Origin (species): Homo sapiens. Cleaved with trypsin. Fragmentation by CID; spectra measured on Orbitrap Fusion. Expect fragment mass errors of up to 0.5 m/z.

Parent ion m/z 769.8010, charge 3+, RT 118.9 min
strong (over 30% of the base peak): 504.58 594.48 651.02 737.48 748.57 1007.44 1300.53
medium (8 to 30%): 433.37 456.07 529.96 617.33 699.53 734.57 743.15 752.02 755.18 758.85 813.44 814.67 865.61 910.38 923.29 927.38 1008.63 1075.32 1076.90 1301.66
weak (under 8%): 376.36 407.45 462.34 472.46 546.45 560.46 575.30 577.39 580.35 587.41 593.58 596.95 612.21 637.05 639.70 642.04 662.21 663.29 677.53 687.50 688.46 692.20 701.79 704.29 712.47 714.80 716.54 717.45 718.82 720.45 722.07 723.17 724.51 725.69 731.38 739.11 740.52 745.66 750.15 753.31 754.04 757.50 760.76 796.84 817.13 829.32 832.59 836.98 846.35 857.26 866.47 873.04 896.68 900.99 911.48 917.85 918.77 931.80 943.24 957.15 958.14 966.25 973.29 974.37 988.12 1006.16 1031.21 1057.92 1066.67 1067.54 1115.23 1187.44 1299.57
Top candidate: [+229.1629]-K[+229.1629]INEDEIPPPVALGK[+229.1629]
Posterior probability: 99%
Mods: a TMT 6/10/11-plex tag on the N-terminus, a TMT 6/10/11-plex tag on K1 and a TMT 6/10/11-plex tag on K15
Monoisotopic mass: 2306.3818 Da
Error: -0.3 ppm
Share of listed intensity explained: 46%
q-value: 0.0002
From protein: Coiled-coil and C2 domain-containing protein 1B (CC2D1B, Q5T0F9)
Position in protein: 215-229
Taxon: Homo sapiens
Assignments: 504.58 y8²⁺, 651.02 b7²⁺, 1300.53 b7, 1007.44 y8, 594.48 b6²⁺, 699.53 b8²⁺, 456.07 y7²⁺, 1301.66 b7 isotope, 529.96 b5²⁺, 910.38 y7, 813.44 y6, 1008.63 y8 isotope, 617.33 y4, 911.48 y7 isotope, 1187.44 b6